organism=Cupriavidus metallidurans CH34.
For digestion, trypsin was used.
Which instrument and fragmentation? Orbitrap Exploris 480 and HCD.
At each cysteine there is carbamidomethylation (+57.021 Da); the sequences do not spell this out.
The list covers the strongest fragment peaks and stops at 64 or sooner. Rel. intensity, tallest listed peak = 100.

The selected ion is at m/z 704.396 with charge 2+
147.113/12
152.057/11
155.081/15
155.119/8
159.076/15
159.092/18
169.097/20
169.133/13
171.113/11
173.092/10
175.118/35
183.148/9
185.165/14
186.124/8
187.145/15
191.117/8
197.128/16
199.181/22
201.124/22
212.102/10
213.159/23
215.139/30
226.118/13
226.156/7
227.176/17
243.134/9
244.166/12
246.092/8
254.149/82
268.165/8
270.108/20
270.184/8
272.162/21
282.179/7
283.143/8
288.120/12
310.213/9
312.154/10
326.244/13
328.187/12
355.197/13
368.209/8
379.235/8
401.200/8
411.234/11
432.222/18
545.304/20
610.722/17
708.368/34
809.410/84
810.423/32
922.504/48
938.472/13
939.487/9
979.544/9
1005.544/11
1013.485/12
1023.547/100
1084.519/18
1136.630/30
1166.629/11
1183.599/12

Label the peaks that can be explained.
175.118 is y1 +R; 432.222 is y4 +GAE; 545.304 is y5 +L; 708.368 is y6 +Y; 809.410 is y7 +T; 922.504 is y8 +L; 1023.547 is y9 +T; 1136.630 is y10 +L; 159.076 is b2 +AS; 272.162 is b3 +L; 1005.544 is y9-18; 254.149 is b3-18; 244.166 is a3; 171.113 is internal LG; 187.145 is internal LT-28; 197.128 is internal LT-18; 199.181 is internal LL-28; 201.124 is internal SL; 215.139 is internal LT; 227.176 is internal LL

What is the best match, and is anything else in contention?
  ASLLTLTYLGAER (prob. 99%)

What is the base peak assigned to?
m/z 1023.547 represents y9, namely the last 9 residues (TLTYLGAER), charge 1+.